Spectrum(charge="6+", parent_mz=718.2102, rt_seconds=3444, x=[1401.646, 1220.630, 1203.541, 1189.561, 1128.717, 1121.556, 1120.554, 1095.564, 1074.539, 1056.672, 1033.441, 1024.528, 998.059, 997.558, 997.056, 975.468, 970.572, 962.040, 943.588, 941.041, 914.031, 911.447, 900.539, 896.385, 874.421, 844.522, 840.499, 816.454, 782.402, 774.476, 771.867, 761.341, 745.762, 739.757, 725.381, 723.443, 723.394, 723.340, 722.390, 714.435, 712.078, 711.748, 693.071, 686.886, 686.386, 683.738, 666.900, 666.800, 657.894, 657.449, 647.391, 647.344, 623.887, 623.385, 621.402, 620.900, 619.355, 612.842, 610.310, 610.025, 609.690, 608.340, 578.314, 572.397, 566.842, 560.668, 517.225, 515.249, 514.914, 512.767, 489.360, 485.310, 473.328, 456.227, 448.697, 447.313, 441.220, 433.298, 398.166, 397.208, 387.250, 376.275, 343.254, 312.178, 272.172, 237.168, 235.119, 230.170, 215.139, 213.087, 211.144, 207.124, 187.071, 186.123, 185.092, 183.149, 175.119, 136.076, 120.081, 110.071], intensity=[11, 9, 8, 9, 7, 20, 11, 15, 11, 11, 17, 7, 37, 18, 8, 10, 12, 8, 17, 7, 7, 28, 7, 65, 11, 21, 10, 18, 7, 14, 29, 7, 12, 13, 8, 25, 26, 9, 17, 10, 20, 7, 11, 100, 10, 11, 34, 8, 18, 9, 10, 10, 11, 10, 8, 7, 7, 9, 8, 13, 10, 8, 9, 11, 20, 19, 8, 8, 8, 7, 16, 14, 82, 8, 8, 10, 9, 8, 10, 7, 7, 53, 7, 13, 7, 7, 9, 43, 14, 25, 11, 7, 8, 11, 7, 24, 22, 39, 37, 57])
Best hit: [+229.1629]-EGK[+229.1629]PVYISLPHFLHASPDVSEPIEGLHPNEDEHR
ID confidence: almost certain
PTMs: a TMT 6/10/11-plex tag on the N-terminus and a TMT 6/10/11-plex tag on K3
Precursor mass error: +2.5 ppm
Bonds covered: 21 of 33
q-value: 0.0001
From protein: Platelet glycoprotein 4 (Cd36, Q08857)
Protein's organism: Mus musculus
Fragment assignments: immonium H at 110.07, immonium F at 120.08, immonium Y at 136.08, y1 at 175.12, cleaved tag at 230.17, y2 at 312.18, b3 2+ at 387.25, internal PIEG at 397.21, y3 at 441.22, y7 2+ at 448.70, b5 2+ at 485.31, y13 3+ at 514.91, y13 3+ isotope at 515.25, y8 2+ at 517.23, b11 3+ at 560.67, b6 2+ at 566.84, b12 3+ at 609.69, b12 3+ isotope at 610.03, b7 2+ at 623.39, b7 2+ isotope at 623.89, b13 3+ at 647.39, b8-H2O 2+ at 657.89, y11 2+ at 666.80, b8 2+ at 666.90, b14 3+ at 693.07, b9-H2O 2+ at 714.44, y12 2+ at 723.34, b9 2+ at 723.44, b16 3+ at 745.76, y13 2+ at 771.87, b18 3+ at 816.45, b11 2+ at 840.50, y7 at 896.39, b12 2+ at 914.03, b13 2+ at 970.57, y8 at 1033.44, y10 at 1203.54

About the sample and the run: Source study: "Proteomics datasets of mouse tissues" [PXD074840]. Species: Mus musculus. Conditions of this sample: strain: C57BL/6N; sex: male and female mixed in TMT set. Digestion protease: trypsin. Fragmentation by HCD; spectra measured on Orbitrap Exploris 240.